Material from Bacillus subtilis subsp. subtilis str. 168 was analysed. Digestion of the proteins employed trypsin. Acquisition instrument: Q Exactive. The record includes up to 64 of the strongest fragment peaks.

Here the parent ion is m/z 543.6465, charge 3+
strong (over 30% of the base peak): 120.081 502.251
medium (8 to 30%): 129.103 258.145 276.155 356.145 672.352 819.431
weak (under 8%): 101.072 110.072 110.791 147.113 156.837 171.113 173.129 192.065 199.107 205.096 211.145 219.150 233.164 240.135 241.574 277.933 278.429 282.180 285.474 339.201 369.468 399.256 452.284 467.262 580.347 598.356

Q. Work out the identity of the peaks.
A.
y1: 147.113
y2: 276.155
y4: 502.251
y6: 672.352
y7: 819.431
b2: 171.113
b6: 598.356
y1-H2O: 129.103
y2-H2O: 258.145
b6-H2O: 580.347
internal FG: 205.096
internal IP: 211.145
internal PEE: 356.145
Imm-Q: 101.072
Imm-F: 120.081

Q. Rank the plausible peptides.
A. LGIQSVIVFGIPEEK
Est. probability: 99%

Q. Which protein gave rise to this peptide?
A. Delta-aminolevulinic acid dehydratase (hemB, P30950), residues 71 to 85.